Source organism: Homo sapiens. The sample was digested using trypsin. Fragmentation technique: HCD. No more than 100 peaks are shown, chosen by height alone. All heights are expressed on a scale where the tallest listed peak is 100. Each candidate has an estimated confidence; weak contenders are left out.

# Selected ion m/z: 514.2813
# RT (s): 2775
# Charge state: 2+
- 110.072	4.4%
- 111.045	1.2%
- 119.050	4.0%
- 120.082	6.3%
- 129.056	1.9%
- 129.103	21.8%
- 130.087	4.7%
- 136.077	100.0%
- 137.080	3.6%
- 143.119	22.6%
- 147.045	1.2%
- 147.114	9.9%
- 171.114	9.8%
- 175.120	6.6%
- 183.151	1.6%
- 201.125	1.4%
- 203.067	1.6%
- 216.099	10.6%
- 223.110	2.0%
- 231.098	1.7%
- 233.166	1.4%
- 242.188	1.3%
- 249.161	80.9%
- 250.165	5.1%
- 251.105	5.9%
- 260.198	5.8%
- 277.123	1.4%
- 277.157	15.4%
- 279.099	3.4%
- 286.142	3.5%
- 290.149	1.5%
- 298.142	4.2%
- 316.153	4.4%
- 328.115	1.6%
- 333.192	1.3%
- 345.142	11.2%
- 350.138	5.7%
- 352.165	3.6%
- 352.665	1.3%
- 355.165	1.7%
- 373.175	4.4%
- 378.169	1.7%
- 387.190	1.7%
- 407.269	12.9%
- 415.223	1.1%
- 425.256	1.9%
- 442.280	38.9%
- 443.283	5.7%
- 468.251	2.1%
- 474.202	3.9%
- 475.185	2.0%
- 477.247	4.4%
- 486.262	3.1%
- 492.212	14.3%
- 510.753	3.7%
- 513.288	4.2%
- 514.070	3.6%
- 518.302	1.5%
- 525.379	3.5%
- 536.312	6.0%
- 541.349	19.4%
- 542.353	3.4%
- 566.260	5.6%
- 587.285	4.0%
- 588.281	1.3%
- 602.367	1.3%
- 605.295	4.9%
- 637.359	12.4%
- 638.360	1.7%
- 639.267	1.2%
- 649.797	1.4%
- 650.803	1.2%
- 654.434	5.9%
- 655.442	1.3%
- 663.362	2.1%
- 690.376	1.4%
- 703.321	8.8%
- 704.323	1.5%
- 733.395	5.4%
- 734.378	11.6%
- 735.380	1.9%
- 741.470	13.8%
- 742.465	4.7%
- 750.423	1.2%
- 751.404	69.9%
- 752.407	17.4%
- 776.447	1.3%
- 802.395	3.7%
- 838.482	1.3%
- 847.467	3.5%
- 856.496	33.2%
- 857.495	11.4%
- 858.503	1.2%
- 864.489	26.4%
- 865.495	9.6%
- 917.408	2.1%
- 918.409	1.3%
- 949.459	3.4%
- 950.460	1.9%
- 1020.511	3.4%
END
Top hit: YLNTQ[+0.9840]FIK
Conf.: 0.99
PTMs: deamidation on Q5; Chemical formula: C49H74N10O14; Calculated monoisotopic mass: 1026.5386 Da; Error: +9.2 ppm; Matched intensity: 59%; Bond coverage: 7 of 7; Species: Homo sapiens; Measured neutral mass: 1026.548 Da; Order not fixed by the main ion series: none
Explained peaks: 120.08 imm. F, 129.10 y1-H2O, 130.09 y1-NH3, 136.08 imm. Y, 137.08 imm. Y isotope, 147.11 y1, 216.10 internal NT, 231.10 internal TQ[+0.9840], 242.19 y2-H2O, 249.16 a2, 250.17 a2 isotope, 260.20 y2, 277.16 b2, 345.14 internal NTQ[+0.9840], 378.17 internal TQ[+0.9840]F, 407.27 y3, 492.21 internal NTQ[+0.9840]F, 518.30 y4-H2O, 536.31 y4, 637.36 y5, 638.36 y5 isotope, 733.40 y6-H2O, 734.38 y6-NH3, 735.38 y6-NH3 isotope, 751.40 y6, 752.41 y6 isotope, 847.47 y7-NH3, 864.49 y7, 865.50 y7 isotope